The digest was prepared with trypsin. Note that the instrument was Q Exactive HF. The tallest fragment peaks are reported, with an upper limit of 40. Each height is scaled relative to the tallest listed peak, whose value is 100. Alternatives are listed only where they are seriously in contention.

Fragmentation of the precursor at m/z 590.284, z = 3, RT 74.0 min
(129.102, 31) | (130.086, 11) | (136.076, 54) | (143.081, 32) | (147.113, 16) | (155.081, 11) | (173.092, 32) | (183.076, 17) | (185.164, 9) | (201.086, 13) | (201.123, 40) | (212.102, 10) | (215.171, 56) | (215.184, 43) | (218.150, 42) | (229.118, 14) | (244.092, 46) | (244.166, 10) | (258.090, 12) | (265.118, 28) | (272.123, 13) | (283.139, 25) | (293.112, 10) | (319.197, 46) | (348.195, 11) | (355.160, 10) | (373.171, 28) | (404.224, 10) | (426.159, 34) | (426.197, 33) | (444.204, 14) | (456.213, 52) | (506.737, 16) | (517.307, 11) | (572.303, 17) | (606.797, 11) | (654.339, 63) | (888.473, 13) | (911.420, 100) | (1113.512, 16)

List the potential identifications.
* EAGADIVTTPC[Carbamidomethyl]PLC[Carbamidomethyl]HK (secure)

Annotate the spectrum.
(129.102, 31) [y(1)-H2O] | (130.086, 11) [y(1)-NH3] | (136.076, 54) [unknown] | (143.081, 32) [unknown] | (147.113, 16) [y(1)] | (155.081, 11) [unknown] | (173.092, 32) [a(2)] | (183.076, 17) [b(2)-H2O] | (185.164, 9) [unknown] | (201.086, 13) [b(2)] | (201.123, 40) [unknown] | (212.102, 10) [unknown] | (215.171, 56) [unknown] | (215.184, 43) [unknown] | (218.150, 42) [unknown] | (229.118, 14) [unknown] | (244.092, 46) [internal GAD] | (244.166, 10) [unknown] | (258.090, 12) [unknown] | (265.118, 28) [unknown] | (272.123, 13) [unknown] | (283.139, 25) [unknown] | (293.112, 10) [unknown] | (319.197, 46) [unknown] | (348.195, 11) [unknown] | (355.160, 10) [unknown] | (373.171, 28) [unknown] | (404.224, 10) [unknown] | (426.159, 34) [b(5)-H2O] | (426.197, 33) [unknown] | (444.204, 14) [y(3)] | (456.213, 52) [y(7)^2] | (506.737, 16) [y(8)^2] | (517.307, 11) [unknown] | (572.303, 17) [unknown] | (606.797, 11) [y(10)^2] | (654.339, 63) [y(5)] | (888.473, 13) [unknown] | (911.420, 100) [y(7)] | (1113.512, 16) [y(9)]

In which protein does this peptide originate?
CoB--CoM heterodisulfide reductase subunit B (NAMH_1123, B9LA62, Nautilia profundicola), residues 220 to 235.

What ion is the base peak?
That's y(7) at m/z 911.420, in other words the last 7 residues (PCPLCHK), charge 1+.

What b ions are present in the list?
b2.